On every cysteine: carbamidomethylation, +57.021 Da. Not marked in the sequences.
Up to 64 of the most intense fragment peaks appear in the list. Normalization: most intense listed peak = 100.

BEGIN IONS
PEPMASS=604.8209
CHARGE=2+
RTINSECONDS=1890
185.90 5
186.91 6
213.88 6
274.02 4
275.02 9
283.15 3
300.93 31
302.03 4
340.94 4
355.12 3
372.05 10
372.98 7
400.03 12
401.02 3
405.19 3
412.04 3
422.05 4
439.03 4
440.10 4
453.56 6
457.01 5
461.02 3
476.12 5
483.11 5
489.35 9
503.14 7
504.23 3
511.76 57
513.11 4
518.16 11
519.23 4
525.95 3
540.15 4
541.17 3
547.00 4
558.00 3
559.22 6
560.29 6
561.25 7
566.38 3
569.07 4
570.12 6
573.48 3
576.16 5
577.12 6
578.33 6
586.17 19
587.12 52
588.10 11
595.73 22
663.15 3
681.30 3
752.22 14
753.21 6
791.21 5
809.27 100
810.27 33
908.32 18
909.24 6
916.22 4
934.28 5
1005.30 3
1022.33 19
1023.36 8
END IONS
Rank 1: SVNVGFSGGEKK (prob. 99%)
Elemental formula: C52H85N15O18 | Calculated monoisotopic mass: 1207.6197 Da | Error: +6.2 ppm | Intensity explained: 74% | Bond coverage: 7 of 11 | Taxon: Escherichia coli
Peaks accounted for: 275.02 (y2); 461.02 (y4); 518.16 (y5); 752.22 (y7); 809.27 (y8); 908.32 (y9); 1022.33 (y10); 511.76 (y10 2+); 186.91 (b2); 300.93 (b3); 400.03 (b4); 457.01 (b5); 934.28 (b10); 791.21 (y8-H2O); 1005.30 (y10-NH3); 439.03 (b5-H2O); 586.17 (b6-H2O); 916.22 (b10-H2O); 372.05 (a4); 576.16 (a6); 663.15 (a7); 587.12 (b6-NH3 or y6-H2O); 595.73 (precursor-H2O 2+); 401.02 (b4 isotope); 519.23 (y5 isotope); 753.21 (y7 isotope); 810.27 (y8 isotope); 909.24 (y9 isotope); 1023.36 (y10 isotope)

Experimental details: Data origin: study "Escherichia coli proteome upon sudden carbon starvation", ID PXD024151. The sample was prepared from Escherichia coli. The sample: material: cells. enzyme=trypsin. Run on LTQ Orbitrap Elite, fragmented with CID. Fragment m/z values are accurate only to about 0.5.